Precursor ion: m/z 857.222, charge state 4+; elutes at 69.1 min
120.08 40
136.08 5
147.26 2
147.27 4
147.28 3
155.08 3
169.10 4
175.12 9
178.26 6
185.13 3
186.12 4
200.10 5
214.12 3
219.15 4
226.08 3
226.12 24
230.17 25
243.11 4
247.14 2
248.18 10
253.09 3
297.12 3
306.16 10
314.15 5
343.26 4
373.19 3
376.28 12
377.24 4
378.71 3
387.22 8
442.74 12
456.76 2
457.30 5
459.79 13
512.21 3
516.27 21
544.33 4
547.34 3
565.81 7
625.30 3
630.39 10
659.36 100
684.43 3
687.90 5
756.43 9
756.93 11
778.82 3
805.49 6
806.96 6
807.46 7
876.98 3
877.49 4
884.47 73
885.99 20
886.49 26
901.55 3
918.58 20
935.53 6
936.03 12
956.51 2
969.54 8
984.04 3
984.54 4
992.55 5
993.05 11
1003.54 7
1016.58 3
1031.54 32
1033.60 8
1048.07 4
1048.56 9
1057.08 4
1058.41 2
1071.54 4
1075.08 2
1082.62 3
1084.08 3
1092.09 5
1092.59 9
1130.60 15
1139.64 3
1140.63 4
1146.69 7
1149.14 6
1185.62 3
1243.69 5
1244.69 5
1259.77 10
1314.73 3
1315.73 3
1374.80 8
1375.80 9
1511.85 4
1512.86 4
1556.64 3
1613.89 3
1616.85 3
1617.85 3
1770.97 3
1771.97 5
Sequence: [+229.1629]-LNSDPQFVLAQNVGTTHDLLDIC[+57.0215]LK[+229.1629]R (0.99)
Calculated mass: 3424.8543 Da; Stretches of unproven order: P5-Q6, G14-T15, C23-K25
Peak assignments: y1+ 175.12, y4+ 805.49, y5+ 918.58, y5++ 459.79, y6+ 1033.60, y7+ 1146.69, y8+ 1259.77, y8++ 630.39, y9+ 1374.80, y9++ 687.90, y10+ 1511.85, y10++ 756.43, y11++ 806.96, y13+ 1770.97, y13++ 885.99, y14++ 935.53, y15++ 992.55, y17++ 1092.09, b1+ 343.26, b2+ 457.30, b3+ 544.33, b4+ 659.36, b6+ 884.47, b7+ 1031.54, b8+ 1130.60, b9+ 1243.69, b10+ 1314.73, y5-NH3+ 901.55, y6-NH3+ 1016.58, y13-H2O++ 876.98, y13-NH3++ 877.49, y15-NH3++ 984.04, y16-NH3++ 1048.07, b25-NH3++ 1617.85, a7+ 1003.54, internal LA 185.13, internal NV-CO 186.12, internal AQ 200.10, internal NV 214.12, internal FV-CO 219.15, internal PQ 226.12, internal QN 243.11, internal FV 247.14, internal HD 253.09, internal AQN 314.15, internal PQF 373.19, immonium F 120.08, whole tag 230.17, y10++ 13C 756.93, y11++ 13C 807.46, y13++ 13C 886.49, y14++ 13C 936.03, y15-NH3++ 13C 984.54, y16-NH3++ 13C 1048.56, y17++ 13C 1092.59, b9+ 13C 1244.69, b10+ 13C 1315.73, y9+ 13C 1375.80, y10+ 13C 1512.86, y13+ 13C 1771.97

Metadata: Source species: Cricetulus griseus. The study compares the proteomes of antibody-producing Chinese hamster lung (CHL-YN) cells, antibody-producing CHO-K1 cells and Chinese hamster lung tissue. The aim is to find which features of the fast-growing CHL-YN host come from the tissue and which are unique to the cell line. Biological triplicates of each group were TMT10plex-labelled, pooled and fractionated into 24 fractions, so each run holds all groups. Proteins were digested with trypsin. The instrument in this experiment was Orbitrap Fusion Lumos; ions were fragmented by HCD.